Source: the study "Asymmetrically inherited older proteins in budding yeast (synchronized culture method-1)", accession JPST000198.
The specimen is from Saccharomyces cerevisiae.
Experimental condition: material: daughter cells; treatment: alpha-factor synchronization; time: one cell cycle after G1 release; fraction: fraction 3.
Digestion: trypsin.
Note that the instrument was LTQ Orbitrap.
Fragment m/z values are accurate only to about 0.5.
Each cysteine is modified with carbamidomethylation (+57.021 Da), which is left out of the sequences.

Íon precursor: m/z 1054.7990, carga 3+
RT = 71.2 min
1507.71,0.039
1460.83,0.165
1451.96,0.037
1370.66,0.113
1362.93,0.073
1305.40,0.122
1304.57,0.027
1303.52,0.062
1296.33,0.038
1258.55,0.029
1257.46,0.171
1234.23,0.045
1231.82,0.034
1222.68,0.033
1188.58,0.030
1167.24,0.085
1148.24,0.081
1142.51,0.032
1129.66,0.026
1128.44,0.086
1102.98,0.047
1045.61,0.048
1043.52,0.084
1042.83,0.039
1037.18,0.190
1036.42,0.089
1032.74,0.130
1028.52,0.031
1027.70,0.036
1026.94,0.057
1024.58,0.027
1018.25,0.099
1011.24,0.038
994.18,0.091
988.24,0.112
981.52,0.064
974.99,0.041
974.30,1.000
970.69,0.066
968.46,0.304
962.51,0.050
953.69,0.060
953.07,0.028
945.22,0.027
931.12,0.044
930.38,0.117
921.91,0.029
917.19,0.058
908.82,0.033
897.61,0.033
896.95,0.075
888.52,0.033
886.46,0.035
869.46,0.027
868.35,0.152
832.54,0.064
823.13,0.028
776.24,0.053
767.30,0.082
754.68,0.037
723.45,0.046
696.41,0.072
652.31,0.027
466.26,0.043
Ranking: {"LEPVDFEKDDDTNHHIEFITACSNCR": 0.99}
Molecular formula: C133H200N38O48S2
Mass error: -2.1 ppm
Cleavages seen: 14 of 25
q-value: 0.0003
Protein's organism: Saccharomyces cerevisiae
Identified fragments:
652.31,b11^2+
696.41,y5
767.30,y6
868.35,y7
869.46,y7 13C
896.95,b15^2+
930.38,y15^2+
953.69,b16^2+
968.46,y24-H2O^3+ or y24-NH3^3+
974.30,y24^3+
981.52,y8
988.24,y16^2+
1018.25,b17^2+
1036.42,y17-H2O^2+
1102.98,y18^2+
1128.44,y9
1148.24,b19^2+
1167.24,y19^2+
1188.58,b10
1231.82,y20^2+
1234.23,b21^2+
1257.46,y10
1258.55,y10 13C
1303.52,b11
1304.57,b11 13C
1305.40,y21^2+ or b22-H2O^2+
1370.66,y11
1460.83,y24^2+
1507.71,y12